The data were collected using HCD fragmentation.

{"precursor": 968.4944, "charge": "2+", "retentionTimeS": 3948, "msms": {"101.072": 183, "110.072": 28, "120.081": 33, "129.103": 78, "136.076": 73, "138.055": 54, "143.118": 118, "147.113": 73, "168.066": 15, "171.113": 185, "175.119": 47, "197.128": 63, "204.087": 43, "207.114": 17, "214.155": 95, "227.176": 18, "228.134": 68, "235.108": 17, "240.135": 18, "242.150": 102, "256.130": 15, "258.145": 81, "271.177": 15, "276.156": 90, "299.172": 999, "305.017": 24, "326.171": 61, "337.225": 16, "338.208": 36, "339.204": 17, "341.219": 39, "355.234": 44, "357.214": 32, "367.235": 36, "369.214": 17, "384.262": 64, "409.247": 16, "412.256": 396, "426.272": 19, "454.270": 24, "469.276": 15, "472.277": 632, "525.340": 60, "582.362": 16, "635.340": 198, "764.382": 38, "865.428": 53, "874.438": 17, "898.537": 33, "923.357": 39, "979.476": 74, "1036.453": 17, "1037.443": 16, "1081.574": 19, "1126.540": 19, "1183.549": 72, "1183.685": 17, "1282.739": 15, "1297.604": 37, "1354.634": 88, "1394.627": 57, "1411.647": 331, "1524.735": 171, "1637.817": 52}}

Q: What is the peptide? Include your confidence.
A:
1) AVQILGGNGFNTEYPVEK, confident, 99%

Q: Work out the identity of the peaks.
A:
101.072  Q immonium
120.081  F immonium
129.103  y1-H2O+
136.076  Y immonium
143.118  a2+
147.113  y1+
171.113  b2+
197.128  PV internal
214.155  QI-CO internal
227.176  IL internal
228.134  VQ internal
242.150  QI internal
258.145  y2-H2O+
271.177  a3+
276.156  y2+
299.172  b3+
326.171  PVE internal
341.219  VQI internal
355.234  QIL internal
357.214  y3-H2O+
384.262  a4+
412.256  b4+
454.270  y4-H2O+
472.277  y4+
525.340  b5+
582.362  b6+
635.340  y5+
764.382  y6+
865.428  y7+
874.438  y16-H2O++
979.476  y8+
1126.540  y9+
1297.604  y11+
1354.634  y12+
1394.627  y13-NH3+
1411.647  y13+
1524.735  y14+
1637.817  y15+

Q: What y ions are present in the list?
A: y1, y2, y4, y5, y6, y7, y8, y9, y11, y12, y13, y14 and y15.